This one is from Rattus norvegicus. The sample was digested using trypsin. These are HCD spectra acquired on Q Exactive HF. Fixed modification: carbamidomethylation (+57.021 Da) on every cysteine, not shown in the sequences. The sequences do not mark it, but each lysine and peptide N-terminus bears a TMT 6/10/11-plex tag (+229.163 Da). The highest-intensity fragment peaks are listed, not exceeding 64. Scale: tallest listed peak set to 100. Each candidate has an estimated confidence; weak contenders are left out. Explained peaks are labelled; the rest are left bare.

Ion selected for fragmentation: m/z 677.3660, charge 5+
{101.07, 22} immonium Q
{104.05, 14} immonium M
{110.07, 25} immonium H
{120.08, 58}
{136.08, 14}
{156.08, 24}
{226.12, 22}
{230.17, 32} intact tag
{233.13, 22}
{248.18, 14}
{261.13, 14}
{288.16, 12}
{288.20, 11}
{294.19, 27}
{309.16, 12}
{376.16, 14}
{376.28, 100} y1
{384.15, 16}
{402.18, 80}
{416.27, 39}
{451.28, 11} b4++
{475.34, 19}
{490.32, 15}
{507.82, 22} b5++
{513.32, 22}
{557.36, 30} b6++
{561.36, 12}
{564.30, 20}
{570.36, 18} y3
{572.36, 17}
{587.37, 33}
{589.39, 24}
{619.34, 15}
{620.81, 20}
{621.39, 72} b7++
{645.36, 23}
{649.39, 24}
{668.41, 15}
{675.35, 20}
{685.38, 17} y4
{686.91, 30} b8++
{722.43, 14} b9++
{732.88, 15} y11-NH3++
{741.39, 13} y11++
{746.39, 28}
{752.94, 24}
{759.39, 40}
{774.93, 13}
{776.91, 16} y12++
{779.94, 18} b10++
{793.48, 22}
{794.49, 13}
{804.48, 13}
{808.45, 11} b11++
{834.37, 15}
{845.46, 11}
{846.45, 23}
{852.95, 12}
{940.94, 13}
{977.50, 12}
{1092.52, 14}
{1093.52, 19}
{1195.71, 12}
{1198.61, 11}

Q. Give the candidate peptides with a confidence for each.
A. KENALVQMADGSQAQLAM[Oxidation]SHLN[Deamidated]GHK
Probability correct: 0.95

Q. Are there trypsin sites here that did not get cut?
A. 1; cleavage was missed after K1.

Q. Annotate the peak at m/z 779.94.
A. m/z: 779.94 | Ion: b10++ | Description: the first 10 residues (KENALVQMAD), charge 2+

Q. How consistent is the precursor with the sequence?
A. The computed m/z is 677.3621; the error is therefore +5.7 ppm.

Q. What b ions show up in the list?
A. b4, b5, b6, b7, b8, b9, b10 and b11.